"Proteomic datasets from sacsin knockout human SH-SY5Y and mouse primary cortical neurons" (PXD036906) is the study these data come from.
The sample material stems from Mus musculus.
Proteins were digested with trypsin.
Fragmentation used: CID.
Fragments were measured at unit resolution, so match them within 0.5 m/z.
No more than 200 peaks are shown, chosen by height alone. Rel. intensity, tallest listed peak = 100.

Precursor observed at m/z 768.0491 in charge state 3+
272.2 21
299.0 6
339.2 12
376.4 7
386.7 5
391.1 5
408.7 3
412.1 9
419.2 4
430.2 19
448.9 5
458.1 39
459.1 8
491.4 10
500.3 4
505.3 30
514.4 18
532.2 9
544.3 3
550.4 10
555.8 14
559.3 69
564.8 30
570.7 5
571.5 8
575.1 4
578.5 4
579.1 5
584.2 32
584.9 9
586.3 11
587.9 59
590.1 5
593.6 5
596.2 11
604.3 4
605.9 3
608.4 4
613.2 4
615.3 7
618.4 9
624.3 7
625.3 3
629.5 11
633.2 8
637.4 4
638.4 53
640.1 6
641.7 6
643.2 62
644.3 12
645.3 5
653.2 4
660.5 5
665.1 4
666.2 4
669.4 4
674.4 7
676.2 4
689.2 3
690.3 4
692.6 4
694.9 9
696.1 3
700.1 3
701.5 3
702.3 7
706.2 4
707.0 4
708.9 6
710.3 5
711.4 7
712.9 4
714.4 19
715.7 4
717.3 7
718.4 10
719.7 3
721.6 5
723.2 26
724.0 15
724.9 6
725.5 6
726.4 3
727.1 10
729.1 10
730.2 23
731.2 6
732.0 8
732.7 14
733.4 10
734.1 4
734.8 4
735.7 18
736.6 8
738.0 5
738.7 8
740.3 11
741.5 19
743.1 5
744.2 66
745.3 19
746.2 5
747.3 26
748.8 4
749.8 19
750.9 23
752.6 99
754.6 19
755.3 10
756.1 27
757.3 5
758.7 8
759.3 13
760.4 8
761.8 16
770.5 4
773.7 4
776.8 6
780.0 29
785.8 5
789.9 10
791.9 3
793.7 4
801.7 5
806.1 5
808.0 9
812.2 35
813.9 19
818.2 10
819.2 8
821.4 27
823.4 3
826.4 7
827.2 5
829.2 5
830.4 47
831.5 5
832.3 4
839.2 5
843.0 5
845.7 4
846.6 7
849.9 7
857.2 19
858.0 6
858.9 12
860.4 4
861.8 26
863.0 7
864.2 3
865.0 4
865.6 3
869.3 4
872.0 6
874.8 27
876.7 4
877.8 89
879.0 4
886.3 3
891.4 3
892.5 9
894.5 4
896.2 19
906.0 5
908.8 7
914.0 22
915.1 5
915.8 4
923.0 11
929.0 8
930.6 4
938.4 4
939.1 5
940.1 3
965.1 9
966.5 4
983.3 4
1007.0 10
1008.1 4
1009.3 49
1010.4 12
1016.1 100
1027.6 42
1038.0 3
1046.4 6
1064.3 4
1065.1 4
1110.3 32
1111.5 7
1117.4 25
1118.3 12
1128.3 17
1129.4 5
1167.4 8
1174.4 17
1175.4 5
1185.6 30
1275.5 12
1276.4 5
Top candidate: (+229.16)-TSSLDT(+79.97)ITGPYLTGQWPR
Probability correct: 75%
Not ruled out: (+229.16)-TSS(+79.97)LDTITGPYLTGQWPR (10%); (+229.16)-TS(+79.97)SLDTITGPYLTGQWPR (10%)
These differ only in where the modification sits.
From protein: Glucocorticoid-induced transcript 1 protein (Glcci1, Q8K3I9) | Position in protein: 161-178 | Species: Mus musculus | Observed mass: 2301.125 Da
Labelled peaks under the best match:
mz,ion
272.2,y2
458.1,y3
586.3,y4
643.2,y5
744.2,y6
857.2,y7
1117.4,y9
559.3,y9^2
1174.4,y10
587.9,y10^2
1275.5,y11
638.4,y11^2
694.9,y12^2
505.3,b3
618.4,b4
733.4,b5
1027.6,b7
1128.3,b8
1185.6,b9
723.2,b11^2
780.0,b12^2
830.4,b13^2
858.9,b14^2
923.0,b15^2
1016.1,b16^2
1009.3,b7-18
584.2,b9-18^2
735.7,parent-98^3
459.1,y3 M+1
644.3,y5 M+1
745.3,y6 M+1
1010.4,b7-18 M+1
1118.3,y9 M+1
1129.4,b8 M+1
1175.4,y10 M+1
1276.4,y11 M+1